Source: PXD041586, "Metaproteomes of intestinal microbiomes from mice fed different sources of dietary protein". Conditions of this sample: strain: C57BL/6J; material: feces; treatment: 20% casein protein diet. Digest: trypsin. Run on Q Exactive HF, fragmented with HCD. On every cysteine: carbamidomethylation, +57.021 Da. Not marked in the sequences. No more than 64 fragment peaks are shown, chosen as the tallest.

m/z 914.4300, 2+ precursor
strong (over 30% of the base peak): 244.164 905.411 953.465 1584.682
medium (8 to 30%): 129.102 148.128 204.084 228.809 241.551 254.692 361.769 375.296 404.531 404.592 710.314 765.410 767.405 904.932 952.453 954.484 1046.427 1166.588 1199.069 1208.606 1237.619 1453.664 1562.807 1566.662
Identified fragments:
244.164  y(2)
767.405  y(7)
953.465  y(8)
1166.588  y(10)
1237.619  y(11)
1584.682  b(15)
129.102  y(1)-H2O
1566.662  b(15)-H2O
905.411  p-H2O^2+
Matches:
* ESGTTDANVWTGLHDPK: high
Chemical formula: C78H118N22O29 | Theoretical neutral mass: 1826.8435 Da | Precursor error: +1.1 ppm | Protein match: Lithostathine-1 (Reg1, P43137) | Protein positions: 89-105 | Stretches of unproven order: E1-D6, N8-V9, T11-D15, P16-K17